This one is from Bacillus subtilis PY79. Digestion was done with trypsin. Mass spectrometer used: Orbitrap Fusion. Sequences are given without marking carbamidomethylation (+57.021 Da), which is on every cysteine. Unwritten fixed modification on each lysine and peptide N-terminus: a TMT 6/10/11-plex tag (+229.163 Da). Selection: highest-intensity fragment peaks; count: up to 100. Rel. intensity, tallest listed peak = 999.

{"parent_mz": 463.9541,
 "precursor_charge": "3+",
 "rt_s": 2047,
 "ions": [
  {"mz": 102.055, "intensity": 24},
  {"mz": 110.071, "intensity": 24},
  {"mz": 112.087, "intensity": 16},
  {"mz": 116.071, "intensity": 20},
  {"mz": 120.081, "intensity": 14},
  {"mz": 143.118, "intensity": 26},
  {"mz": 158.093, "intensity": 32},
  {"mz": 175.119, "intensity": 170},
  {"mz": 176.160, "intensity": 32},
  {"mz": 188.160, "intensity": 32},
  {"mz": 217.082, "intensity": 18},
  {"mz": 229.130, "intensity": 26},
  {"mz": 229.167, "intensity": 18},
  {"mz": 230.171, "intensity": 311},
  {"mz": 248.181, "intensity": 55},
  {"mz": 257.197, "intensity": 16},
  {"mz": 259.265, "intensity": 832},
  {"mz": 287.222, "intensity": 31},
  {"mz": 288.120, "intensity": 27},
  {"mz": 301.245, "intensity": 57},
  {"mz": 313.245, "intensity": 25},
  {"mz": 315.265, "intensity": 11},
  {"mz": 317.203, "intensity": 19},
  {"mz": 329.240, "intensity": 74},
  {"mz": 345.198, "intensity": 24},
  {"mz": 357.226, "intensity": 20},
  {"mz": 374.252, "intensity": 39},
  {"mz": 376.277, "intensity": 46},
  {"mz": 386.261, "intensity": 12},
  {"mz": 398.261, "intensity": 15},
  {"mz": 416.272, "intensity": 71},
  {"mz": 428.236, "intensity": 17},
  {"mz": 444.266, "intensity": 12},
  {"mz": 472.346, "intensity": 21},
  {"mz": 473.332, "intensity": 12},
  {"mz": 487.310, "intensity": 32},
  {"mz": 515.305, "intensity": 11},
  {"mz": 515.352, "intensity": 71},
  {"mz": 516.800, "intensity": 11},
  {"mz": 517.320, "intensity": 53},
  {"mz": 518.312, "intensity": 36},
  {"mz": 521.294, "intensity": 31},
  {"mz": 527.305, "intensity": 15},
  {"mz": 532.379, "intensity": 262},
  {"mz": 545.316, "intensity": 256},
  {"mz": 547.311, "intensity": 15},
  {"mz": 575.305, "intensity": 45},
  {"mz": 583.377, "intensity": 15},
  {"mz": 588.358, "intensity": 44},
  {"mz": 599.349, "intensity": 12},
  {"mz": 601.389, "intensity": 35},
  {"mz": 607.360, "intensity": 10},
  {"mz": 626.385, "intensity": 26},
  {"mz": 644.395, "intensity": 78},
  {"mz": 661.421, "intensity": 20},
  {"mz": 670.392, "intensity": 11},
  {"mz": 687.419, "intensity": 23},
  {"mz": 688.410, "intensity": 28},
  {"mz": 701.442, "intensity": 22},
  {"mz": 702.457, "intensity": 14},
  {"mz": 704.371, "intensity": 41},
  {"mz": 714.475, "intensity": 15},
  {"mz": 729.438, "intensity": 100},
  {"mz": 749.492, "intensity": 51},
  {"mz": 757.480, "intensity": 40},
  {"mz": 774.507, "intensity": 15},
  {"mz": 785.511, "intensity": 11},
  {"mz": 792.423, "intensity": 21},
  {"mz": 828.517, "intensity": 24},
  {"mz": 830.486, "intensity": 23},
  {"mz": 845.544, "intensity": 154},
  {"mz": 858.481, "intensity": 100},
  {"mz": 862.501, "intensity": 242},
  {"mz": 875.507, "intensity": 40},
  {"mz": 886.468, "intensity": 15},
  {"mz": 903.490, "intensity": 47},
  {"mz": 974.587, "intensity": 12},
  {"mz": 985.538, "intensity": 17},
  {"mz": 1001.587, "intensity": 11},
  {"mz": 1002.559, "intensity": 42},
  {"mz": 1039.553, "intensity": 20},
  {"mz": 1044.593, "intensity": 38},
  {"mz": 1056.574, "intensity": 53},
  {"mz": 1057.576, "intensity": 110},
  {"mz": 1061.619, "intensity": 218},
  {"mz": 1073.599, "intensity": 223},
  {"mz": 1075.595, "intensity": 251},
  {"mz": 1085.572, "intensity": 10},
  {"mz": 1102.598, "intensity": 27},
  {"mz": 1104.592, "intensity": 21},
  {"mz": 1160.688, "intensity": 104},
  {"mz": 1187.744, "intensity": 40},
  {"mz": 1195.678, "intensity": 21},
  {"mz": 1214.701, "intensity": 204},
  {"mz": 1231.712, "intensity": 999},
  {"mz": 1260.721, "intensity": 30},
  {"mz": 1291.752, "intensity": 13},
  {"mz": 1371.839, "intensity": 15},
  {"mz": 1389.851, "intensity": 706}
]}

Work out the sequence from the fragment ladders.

Precursor record: m/z 463.9541 | charge 3+ | neutral mass 1388.840 Da.

y series, C-terminal residue first, counted from water plus a proton (19.018):
y1 175.119: +156.101 = R
y2 532.379: +357.260 = K(+229.16)
y3 661.421: +129.042 = E
y4 774.507: +113.086 = L/I
y5 845.544: +71.037 = A
y6 974.587: +129.043 = E
y7 1061.619: +87.032 = S
Beyond the last y ion, up to the whole peptide (MH+): 328.23 = V with the terminal +229.16

Stepping through the b ions from the N-terminus, beginning from a proton (1.007):
b1 329.240: +328.233 = V with the terminal +229.16
b2 416.272: +87.032 = S
b3 545.316: +129.044 = E
b5 729.438: +184.122 = a gap consistent with A + L/I
b6 858.481: +129.043 = E
Whole peptide (MH+, less water) minus the last b ion: 513.36 = a gap consistent with K(+229.16) + R

The matching peptide is VSEALEKR; 1388.839 Da is its calculated mass. These steps cannot tell L from I.

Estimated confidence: high, 99%
Annotated peaks: 1389.851 -> p, 230.171 -> whole tag, 532.379 -> y2, 545.316 -> b3, 1061.619 -> y7, 175.119 -> y1, 845.544 -> y5, 858.481 -> b6, 729.438 -> b5, 644.395 -> y3-NH3, 329.240 -> b1, 416.272 -> b2, 515.352 -> y2-NH3, 301.245 -> a1, 517.320 -> a3, 757.480 -> y4-NH3, 1044.593 -> y7-NH3, 158.093 -> y1-NH3, 288.120 -> int SEA, 102.055 -> immonium E, 828.517 -> y5-NH3, 830.486 -> a6, 701.442 -> a5, 661.421 -> y3, 112.087 -> immonium R-NH3, 398.261 -> b2-H2O, 527.305 -> b3-H2O, 774.507 -> y4, 974.587 -> y6